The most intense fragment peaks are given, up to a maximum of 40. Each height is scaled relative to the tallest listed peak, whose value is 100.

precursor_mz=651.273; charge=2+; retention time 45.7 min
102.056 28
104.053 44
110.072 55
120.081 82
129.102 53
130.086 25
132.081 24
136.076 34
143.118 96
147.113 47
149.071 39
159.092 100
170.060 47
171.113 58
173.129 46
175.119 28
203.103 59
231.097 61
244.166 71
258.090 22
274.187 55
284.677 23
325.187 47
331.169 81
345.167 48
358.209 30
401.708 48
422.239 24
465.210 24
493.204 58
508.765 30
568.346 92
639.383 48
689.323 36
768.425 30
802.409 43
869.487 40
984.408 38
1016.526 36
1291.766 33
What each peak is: 147.113 y1+, 422.239 y4+, 984.408 y9+, 129.102 y1-H2O+, 130.086 y1-NH3+, 104.053 M immonium, 120.081 F immonium, 159.092 W immonium
Call: WMDDNSMAGFK (prob. 90%)
Modifications: none
Molecular formula: C56H80N14O18S2
Intensity explained: 22%
Backbone bonds with an ion: 3 of 10
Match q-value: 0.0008
Measured neutral mass: 1300.531 Da
Residues whose order the peaks leave open: W1-M2, D3-M7, A8-F10

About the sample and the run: The peptides come from proteins digested with trypsin. For these spectra the fragmentation method was HCD.